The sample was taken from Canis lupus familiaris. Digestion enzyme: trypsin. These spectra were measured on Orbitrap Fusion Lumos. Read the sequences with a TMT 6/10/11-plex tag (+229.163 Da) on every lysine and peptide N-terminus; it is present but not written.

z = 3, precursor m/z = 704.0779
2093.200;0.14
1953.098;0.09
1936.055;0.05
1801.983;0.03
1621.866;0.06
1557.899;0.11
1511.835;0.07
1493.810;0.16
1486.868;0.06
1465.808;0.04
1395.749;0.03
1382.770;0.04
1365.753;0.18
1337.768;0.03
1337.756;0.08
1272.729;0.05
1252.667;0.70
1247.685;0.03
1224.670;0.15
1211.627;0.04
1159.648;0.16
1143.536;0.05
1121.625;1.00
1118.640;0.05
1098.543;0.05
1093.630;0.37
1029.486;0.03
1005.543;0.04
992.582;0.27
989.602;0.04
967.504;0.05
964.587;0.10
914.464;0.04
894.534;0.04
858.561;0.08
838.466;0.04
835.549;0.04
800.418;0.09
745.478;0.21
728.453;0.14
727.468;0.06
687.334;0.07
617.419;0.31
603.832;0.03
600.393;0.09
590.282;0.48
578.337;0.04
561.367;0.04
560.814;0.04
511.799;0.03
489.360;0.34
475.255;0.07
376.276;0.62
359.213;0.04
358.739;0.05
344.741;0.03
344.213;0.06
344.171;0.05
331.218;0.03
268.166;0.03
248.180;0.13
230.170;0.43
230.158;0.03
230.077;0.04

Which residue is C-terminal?
That is lysine (K).

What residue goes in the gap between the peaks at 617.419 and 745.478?
The gap amounts to 128.059; the matching residue is glutamine (Q) at residue mass 128.059.

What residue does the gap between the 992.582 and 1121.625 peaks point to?
Gap: 129.043 | Match: glutamate (E) | Residue mass: 129.043

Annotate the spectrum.
1121.625	b(5)
1252.667	b(6)
376.276	y(1)
230.170	cleaved tag
1093.630	a(5)
489.360	y(2)
617.419	y(3)
992.582	b(4)
745.478	y(4)
1365.753	b(7)
1493.810	b(8)
1224.670	a(6)
728.453	y(4)-17
964.587	a(4)
600.393	y(3)-17
1337.756	a(7)
858.561	y(5)
1621.866	b(9)
727.468	y(4)-18
358.739	b(2)^2
1118.640	y(7)
835.549	a(3)
989.602	y(6)
1465.808	a(8)
359.213	b(1)
331.218	a(1)
1247.685	y(8)

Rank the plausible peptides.
EKFEEMIQQIK
Match probability: 0.99
Other contenders: none in contention

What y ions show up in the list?
y1, y2, y3, y4, y5, y6, y7 and y8.

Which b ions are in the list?
b1, b2, b4, b5, b6, b7, b8 and b9.